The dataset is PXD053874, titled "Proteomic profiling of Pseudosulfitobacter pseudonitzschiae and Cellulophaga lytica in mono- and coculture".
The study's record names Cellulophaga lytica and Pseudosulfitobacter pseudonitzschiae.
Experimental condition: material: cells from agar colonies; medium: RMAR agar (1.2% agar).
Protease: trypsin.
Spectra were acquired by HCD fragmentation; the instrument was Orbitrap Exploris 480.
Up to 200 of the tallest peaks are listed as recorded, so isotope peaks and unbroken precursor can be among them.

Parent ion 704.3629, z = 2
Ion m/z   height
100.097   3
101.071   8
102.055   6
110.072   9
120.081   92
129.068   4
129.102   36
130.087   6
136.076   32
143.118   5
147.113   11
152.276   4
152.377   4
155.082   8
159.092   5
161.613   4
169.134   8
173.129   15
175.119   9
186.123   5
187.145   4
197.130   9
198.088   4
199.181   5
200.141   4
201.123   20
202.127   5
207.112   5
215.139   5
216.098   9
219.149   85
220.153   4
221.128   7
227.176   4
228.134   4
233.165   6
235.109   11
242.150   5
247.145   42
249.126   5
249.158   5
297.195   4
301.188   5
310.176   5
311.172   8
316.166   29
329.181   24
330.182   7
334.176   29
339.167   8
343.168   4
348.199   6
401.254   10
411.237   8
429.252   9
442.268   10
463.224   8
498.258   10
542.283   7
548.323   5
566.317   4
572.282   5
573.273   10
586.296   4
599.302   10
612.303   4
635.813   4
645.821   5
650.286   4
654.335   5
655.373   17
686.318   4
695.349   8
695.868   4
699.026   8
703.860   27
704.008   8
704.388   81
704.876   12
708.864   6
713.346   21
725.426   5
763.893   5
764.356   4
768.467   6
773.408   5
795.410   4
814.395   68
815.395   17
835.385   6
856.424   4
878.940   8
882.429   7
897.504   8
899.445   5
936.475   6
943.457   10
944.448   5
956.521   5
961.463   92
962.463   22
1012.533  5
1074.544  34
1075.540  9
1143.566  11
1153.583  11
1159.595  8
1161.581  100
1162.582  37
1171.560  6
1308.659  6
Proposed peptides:
1. VFSLFTNTSTYK (99%)
Modified residues: none
Monoisotopic mass: 1406.7082 Da
Precursor mass error: +2.2 ppm
Bonds covered: 10 of 11
Measured neutral mass: 1406.711 Da
Order not fixed by the main ion series: S9-T10
Identified fragments: y10 (1161.58) | imm F (120.08) | y8 (961.46) | a2 (219.15) | y7 (814.40) | b2 (247.15) | y10+i (1162.58) | y1-H2O (129.10) | y9 (1074.54) | imm Y (136.08) | b3 (334.18) | b3-H2O (316.17) | y8+i (962.46) | y6 (713.35) | int SL (201.12) | y7+i (815.40) | int SL-CO (173.13) | int FS (235.11) | y10-H2O (1143.57) | y1 (147.11) | y4 (498.26) | y5 (599.30) | y8-H2O (943.46) | y9+i (1075.54) | b4-H2O (429.25) | int TN (216.10) | p-H2O(2+) (695.35) | int FT-CO (221.13) | y1-NH3 (130.09) | y11 (1308.66) | y2 (310.18) | y11-H2O(2+) (645.82) | y8-NH3 (944.45) | int FT (249.13) | y10-H2O(2+) (572.28) | int SL+i (202.13) | int FS-CO (207.11) | a2+i (220.15) | int TN-H2O (198.09)